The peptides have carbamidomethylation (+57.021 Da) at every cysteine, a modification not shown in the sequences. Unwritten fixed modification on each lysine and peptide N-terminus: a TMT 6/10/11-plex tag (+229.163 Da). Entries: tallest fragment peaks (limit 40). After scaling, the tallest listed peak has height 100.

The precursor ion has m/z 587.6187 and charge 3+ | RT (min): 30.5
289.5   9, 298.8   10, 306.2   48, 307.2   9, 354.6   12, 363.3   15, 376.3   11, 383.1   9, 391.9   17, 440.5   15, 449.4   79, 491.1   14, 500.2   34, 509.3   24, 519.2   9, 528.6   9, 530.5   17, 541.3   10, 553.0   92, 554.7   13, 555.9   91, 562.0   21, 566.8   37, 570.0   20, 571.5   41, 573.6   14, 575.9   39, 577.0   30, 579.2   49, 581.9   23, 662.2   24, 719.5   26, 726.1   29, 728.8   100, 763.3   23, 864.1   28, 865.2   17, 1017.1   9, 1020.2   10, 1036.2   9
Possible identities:
1. AAHSEGN(+0.98)TTAGLDMR - highly likely
Molecular formula: C68[13C]4H118N21[15N]O27S
Backbone bonds with an ion: 8 of 14
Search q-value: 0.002
From protein: T-complex protein 1 subunit beta (CCT2, P78371)
Location: 467-481
Measured neutral mass: 1759.834 Da
Peaks accounted for: b4^2+ (298.8), y2 (306.2), b5^2+ (363.3), b6^2+ (391.9), b7^2+ (449.4), b8^2+ (500.2), b3 (509.3), y10^2+ (519.2), b9-H2O^2+ (541.3), precursor-H2O^3+ (581.9), y6 (662.2), b13^2+ (728.8), y7 (763.3)

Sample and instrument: The sample comes from Homo sapiens. Experimental condition: run type: fraction series; material: hiPSC-derived pancreatic endocrine cells and adult pancreatic islets (mixed in TMT pool); extract: basic pH reversed-phase peptide fraction. Proteins were cut into peptides with trypsin. Mass spectrometer: Orbitrap Fusion. Fragmentation method: CID. Low-resolution MS/MS; allow 0.5 m/z on fragment masses.